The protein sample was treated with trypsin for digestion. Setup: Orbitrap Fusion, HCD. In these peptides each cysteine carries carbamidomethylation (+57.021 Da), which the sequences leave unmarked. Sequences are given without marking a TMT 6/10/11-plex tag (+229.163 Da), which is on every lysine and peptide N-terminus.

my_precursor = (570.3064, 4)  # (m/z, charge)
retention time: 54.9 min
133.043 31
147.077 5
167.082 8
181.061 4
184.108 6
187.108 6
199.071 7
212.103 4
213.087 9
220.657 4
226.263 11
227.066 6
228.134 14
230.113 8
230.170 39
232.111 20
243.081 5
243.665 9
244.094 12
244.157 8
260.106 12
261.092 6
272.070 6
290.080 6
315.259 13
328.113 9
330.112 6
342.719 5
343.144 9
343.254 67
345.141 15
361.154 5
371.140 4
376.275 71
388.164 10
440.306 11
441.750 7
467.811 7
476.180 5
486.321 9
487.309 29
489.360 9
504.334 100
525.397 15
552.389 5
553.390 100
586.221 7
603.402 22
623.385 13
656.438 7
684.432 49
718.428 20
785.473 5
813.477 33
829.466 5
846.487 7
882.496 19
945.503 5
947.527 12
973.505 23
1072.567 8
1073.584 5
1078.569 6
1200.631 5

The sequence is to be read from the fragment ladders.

For precursor m/z 570.3064 and charge 4+: neutral mass 2277.196 Da.

Starting from water plus a proton (19.018), the y series reads from the C-terminus:
y1 376.275: +357.257 = K(+229.16)
y2 504.334: +128.059 = Q
y3 603.402: +99.068 = V
y4 718.428: +115.026 = D
y5 846.487: +128.059 = Q
y6 947.527: +101.040 = T
y7 1078.569: +131.042 = M
Spacing between the final y ion and MH+: 1199.63 = a stretch that the mass alone does not identify

Reading the b ions from the N-terminus, with a proton (1.007) as the start:
b1 343.254: +342.247 = L/I with the terminal +229.16
b2 440.306: +97.052 = P
b3 553.390: +113.084 = L/I
b4 684.432: +131.042 = M
b5 813.477: +129.045 = E
b6 973.505: +160.028 = C(+57.02)
b7 1072.567: +99.062 = V
b8 1200.631: +128.064 = Q

The peptide assignment is LPLMECVQMTQDVQK, for which the calculated mass is 2277.194 Da. Note that the steps do not separate L from I.

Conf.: high
Peak assignments: 553.390 = b3, 504.334 = y2, 376.275 = y1, 343.254 = b1, 684.432 = b4, 230.170 = cleaved tag, 813.477 = b5, 133.043 = imm(C(cam)), 487.309 = y2-NH3, 973.505 = b6, 603.402 = y3, 718.428 = y4, 232.111 = internal CV-CO, 345.141 = internal TQD, 525.397 = a3, 228.134 = internal VQ, 315.259 = a1, 947.527 = y6, 260.106 = internal CV, 244.094 = internal QD, 440.306 = b2, 388.164 = internal CVQ, 486.321 = y2-H2O, 343.144 = internal QMT-H2O, 230.113 = internal TQ, 244.157 = y2-NH3(2+), 1072.567 = b7, 846.487 = y5, 656.438 = a4, 261.092 = internal ME, 290.080 = internal EC, 272.070 = internal EC-H2O, 1078.569 = y7, 785.473 = a5, 1200.631 = b8, 243.081 = internal ME-H2O, 945.503 = a6, 476.180 = internal MTQD, 829.466 = y5-NH3, 361.154 = internal QMT, 212.103 = internal TQ-H2O